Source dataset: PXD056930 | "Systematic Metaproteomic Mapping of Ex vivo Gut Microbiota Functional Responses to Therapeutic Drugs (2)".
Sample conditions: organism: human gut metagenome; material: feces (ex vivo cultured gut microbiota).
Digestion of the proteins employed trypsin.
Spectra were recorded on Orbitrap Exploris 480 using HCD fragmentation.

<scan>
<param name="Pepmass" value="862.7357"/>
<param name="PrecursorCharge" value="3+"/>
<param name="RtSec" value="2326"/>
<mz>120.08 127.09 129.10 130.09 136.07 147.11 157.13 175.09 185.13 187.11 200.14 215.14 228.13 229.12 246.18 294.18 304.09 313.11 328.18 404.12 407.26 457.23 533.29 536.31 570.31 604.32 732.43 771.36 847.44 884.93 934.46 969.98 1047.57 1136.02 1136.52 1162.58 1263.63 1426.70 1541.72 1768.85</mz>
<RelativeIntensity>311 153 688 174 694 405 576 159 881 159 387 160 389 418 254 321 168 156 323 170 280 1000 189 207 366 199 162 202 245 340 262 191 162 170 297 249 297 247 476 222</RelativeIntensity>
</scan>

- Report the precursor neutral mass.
  The value is 2585.185 Da, the product of (m/z − 1.00728) and 3.

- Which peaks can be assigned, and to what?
  b2+ at 185.13, imm Y at 136.07, y1-H2O+ at 129.10, a2+ at 157.13, y14+ at 1541.72, internal-ID at 229.12, y1+ at 147.11, internal-NI at 228.13, internal-KA at 200.14, y16++ at 884.93, y21++ iso1 at 1136.52, y12+ at 1263.63, y17++ at 934.46, y2+ at 246.18, y11+ at 1162.58, y13+ at 1426.70, y8+ at 847.44, y16+ at 1768.85, y14++ at 771.36, y6+ at 604.32, y18++ at 969.98, y5+ at 533.29, y1-NH3+ at 130.09, internal-GDC(+57.02)A at 404.12, y21++ at 1136.02, internal-MGD at 304.09, y10+ at 1047.57

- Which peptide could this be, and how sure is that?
  IAMGDC(+57.02)AVNIDYTDTVDKATGEVK
Match confidence: 99%
Also possible: n/a

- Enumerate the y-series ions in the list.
  y1, y2, y5, y6, y8, y10, y11, y12, y13, y14, y16, y17, y18 and y21.

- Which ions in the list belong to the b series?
  b2.